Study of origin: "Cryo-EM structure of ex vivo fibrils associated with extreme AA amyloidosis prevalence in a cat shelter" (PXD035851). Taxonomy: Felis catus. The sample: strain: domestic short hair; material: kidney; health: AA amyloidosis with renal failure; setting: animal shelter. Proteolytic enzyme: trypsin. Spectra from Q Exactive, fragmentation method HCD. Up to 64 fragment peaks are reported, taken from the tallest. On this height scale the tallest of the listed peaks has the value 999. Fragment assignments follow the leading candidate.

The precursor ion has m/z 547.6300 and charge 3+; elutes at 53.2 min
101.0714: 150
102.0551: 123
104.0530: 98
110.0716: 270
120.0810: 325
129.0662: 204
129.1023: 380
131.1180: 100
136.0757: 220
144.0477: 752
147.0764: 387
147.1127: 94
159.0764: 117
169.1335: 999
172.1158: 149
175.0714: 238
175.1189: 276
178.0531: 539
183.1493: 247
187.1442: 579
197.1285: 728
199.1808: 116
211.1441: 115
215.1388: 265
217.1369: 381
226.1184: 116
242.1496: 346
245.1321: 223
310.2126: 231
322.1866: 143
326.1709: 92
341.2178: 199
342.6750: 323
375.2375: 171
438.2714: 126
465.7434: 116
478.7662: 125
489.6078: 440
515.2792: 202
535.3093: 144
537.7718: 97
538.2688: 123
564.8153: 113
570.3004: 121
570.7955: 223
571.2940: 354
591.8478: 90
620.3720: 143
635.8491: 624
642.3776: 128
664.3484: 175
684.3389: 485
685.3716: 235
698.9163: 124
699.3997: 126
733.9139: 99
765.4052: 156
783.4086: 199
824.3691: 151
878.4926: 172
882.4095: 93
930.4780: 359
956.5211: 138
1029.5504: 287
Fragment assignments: 175.1189 [y1], 375.2375 [y3], 684.3389 [y6], 342.6750 [y6++], 783.4086 [y7], 930.4780 [y8], 465.7434 [y8++], 1029.5504 [y9], 515.2792 [y9++], 635.8491 [y11++], 733.9139 [y13++], 489.6078 [y13+++], 175.0714 [b2], 765.4052 [y7-H2O], 570.3004 [y10-H2O++], 570.7955 [y10-NH3++], 147.0764 [a2], 310.2126 [int PVL], 341.2178 [int VLQ], 438.2714 [int PVLQ], 101.0714 [immonium Q], 110.0716 [immonium H], 120.0810 [immonium F]
Rank 1: SSPVLQVFVHGDSLR
Reliability: 99%
Elemental formula: C73H117N21O22
Theoretical neutral mass: 1639.8682 Da
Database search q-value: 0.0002
Species: Felis catus
Observed mass: 1639.868 Da
Order not shown by the fragments: P3-V4, L5-Q6, H10-D12, S13-L14